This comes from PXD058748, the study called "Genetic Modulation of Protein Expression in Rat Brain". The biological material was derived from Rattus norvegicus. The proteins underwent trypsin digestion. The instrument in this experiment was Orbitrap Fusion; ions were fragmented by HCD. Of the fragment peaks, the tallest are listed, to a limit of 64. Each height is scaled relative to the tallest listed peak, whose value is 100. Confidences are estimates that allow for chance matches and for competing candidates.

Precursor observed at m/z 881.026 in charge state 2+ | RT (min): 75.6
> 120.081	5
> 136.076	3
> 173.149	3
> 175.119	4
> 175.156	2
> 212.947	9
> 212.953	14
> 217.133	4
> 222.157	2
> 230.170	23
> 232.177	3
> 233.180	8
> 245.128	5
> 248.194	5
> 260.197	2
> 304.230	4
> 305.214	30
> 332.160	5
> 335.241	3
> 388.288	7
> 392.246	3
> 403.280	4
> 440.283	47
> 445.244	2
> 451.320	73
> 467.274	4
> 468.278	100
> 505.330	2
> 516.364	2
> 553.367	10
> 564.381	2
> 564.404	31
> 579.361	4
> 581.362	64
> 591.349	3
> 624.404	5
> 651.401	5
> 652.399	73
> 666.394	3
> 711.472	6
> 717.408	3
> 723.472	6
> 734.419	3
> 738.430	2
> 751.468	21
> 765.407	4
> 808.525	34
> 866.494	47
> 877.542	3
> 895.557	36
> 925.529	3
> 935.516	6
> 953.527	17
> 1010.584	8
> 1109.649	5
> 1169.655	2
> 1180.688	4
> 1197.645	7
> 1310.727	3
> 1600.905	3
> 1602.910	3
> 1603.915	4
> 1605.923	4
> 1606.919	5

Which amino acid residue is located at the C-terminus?
Lysine, K.

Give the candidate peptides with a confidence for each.
(+304.21)-YLAVDSPFLK(+304.21)
Confidence: 99%

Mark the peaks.
  468.278 b1
  652.399 b3
  451.320 y1
  581.362 b2
  440.283 a1
  866.494 b5
  895.557 y5
  808.525 y4
  564.404 y2
  305.214 tag ion
  751.468 b4
  953.527 b6
  553.367 a2
  1010.584 y6
  1197.645 b8
  723.472 a4
  935.516 b6-H2O
  711.472 y3
  332.160 int SPF
  1109.649 y7
  624.404 a3
  245.128 int PF
  120.081 Imm-F
  1180.688 y8
  217.133 int PF-CO
  136.076 Imm-Y
  1310.727 b9
  925.529 a6
  877.542 y5-H2O
  1169.655 a8
  445.244 int SPFL